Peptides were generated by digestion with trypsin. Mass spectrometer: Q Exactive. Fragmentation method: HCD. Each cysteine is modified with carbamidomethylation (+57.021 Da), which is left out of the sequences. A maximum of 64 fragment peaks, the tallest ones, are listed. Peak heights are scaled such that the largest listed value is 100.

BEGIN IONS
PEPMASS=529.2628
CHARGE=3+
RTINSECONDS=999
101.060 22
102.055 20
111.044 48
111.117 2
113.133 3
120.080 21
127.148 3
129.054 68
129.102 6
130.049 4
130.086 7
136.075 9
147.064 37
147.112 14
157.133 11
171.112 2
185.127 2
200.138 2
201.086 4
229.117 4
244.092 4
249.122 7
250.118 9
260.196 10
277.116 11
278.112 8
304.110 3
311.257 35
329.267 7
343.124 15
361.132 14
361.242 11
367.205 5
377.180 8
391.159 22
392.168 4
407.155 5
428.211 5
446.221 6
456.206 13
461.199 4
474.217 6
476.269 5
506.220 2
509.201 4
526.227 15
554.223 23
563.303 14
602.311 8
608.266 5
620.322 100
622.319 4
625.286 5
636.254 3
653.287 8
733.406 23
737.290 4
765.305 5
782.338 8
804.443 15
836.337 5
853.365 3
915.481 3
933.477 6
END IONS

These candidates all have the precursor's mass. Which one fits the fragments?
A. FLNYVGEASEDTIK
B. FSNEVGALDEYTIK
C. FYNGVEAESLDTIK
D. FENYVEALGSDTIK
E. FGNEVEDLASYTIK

D
Per candidate, the matched b and y ions number 4 for A, 3 for B, 4 for C, 16 for D and 3 for E.

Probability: 0.99
Fragment ions: 102.055 -> imm E; 120.080 -> imm F; 129.102 -> y1-H2O; 130.086 -> y1-NH3; 136.075 -> imm Y; 147.112 -> y1; 157.133 -> AL-CO internal; 171.112 -> LG internal; 185.127 -> AL internal; 201.086 -> EA internal; 229.117 -> VE internal; 244.092 -> EN internal; 249.122 -> a2; 250.118 -> NY-CO internal; 260.196 -> y2; 277.116 -> b2; 278.112 -> NY internal; 304.110 -> SDT internal; 361.132 -> GSDT internal; 361.242 -> y3; 367.205 -> y7++; 377.180 -> NYV internal; 391.159 -> b3; 407.155 -> ENY internal; 476.269 -> y4; 506.220 -> ENYV internal; 526.227 -> a4; 554.223 -> b4; 563.303 -> y5; 602.311 -> y6-H2O; 620.322 -> y6; 653.287 -> b5; 733.406 -> y7; 765.305 -> b6-NH3; 782.338 -> b6; 804.443 -> y8; 836.337 -> b7-NH3; 853.365 -> b7; 915.481 -> y9-H2O; 933.477 -> y9